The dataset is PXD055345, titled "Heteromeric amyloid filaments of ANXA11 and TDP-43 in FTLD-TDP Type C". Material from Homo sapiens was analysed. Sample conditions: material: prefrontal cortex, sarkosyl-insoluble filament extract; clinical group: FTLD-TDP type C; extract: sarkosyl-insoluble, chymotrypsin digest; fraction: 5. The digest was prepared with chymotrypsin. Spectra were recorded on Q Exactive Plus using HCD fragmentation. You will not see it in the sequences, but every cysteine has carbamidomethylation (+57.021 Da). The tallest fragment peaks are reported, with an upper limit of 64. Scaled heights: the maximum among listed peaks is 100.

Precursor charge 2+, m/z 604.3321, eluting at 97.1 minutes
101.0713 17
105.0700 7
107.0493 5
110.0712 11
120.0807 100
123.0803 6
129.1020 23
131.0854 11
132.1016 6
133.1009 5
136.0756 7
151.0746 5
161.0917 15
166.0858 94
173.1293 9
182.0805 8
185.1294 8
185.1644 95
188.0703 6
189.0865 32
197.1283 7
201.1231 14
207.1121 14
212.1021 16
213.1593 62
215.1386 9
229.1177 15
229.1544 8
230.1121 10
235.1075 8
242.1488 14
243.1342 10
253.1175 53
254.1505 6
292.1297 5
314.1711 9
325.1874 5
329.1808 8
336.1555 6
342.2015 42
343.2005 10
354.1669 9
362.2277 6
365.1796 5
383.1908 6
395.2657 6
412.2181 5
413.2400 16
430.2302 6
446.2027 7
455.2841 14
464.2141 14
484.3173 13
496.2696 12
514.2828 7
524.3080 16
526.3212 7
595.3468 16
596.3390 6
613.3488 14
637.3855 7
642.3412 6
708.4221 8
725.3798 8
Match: LVELASLQTSF
Probability: 99%
Error: +0.0 ppm; Backbone bonds with an ion: 8 of 10; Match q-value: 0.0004; Observed mass: 1206.650 Da; Residues the ladder does not order: L1-V2, L7-Q8
Fragment ions: 166.0858 (y1) | 253.1175 (y2) | 354.1669 (y3) | 213.1593 (b2) | 342.2015 (b3) | 455.2841 (b4) | 526.3212 (b5) | 613.3488 (b6) | 235.1075 (y2-H2O) | 336.1555 (y3-H2O) | 464.2141 (y4-H2O) | 595.3468 (b6-H2O) | 708.4221 (b7-H2O) | 185.1644 (a2) | 161.0917 (internal TS-CO) | 173.1293 (internal SL-CO) | 185.1294 (internal LA) | 189.0865 (internal TS) | 201.1231 (internal SL) | 212.1021 (internal QT-H2O) | 215.1386 (internal EL-CO) | 229.1177 (internal VE) | 230.1121 (internal QT) | 242.1488 (internal LQ) | 243.1342 (internal EL) | 314.1711 (internal ELA) | 329.1808 (internal SLQ) | 413.2400 (internal VELA) | 430.2302 (internal SLQT) | 101.0713 (Imm-Q) | 120.0807 (Imm-F)